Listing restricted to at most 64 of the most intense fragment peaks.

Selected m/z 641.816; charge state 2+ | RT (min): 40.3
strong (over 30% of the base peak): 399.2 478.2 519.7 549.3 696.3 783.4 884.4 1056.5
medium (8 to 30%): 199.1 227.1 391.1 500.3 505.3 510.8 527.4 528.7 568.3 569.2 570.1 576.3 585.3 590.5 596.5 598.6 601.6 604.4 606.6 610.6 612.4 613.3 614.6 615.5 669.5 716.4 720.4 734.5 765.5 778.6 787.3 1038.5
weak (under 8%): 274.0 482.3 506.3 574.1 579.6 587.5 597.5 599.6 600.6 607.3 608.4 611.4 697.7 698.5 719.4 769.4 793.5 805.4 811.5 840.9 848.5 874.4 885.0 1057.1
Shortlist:
  LLD(cam)TSFASSER - 0.90
Chemical formula: C54H87N15O21
Bond coverage: 8 of 10
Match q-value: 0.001
Precursor neutral mass: 1281.617 Da
Residues whose order the peaks leave open: S9-R11
Identified fragments: 1056.5 y(9)+, 783.4 y(7)+, 884.4 y(8)+, 696.3 y(6)+, 549.3 y(5)+, 478.2 y(4)+, 399.2 b(3)+, 519.7 y(9)-H2O++, 1038.5 y(9)-H2O+, 528.7 y(9)++, 391.1 y(3)+, 569.2 b(5)-H2O+, 716.4 b(6)-H2O+, 585.3 y(10)++, 199.1 a(2)+, 227.1 b(2)+, 500.3 b(4)+, 805.4 b(7)+, 482.3 b(4)-H2O+, 874.4 b(8)-H2O+

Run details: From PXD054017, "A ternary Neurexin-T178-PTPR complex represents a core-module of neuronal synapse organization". The study covers Mus musculus and Rattus norvegicus. Experimental condition: material: brain membrane fraction; treatment: affinity purification with anti-RTN4R; method: Orbitrap Elite, CID top10. The proteins were cleaved with trypsin. Fragment m/z values are accurate only to about 0.5.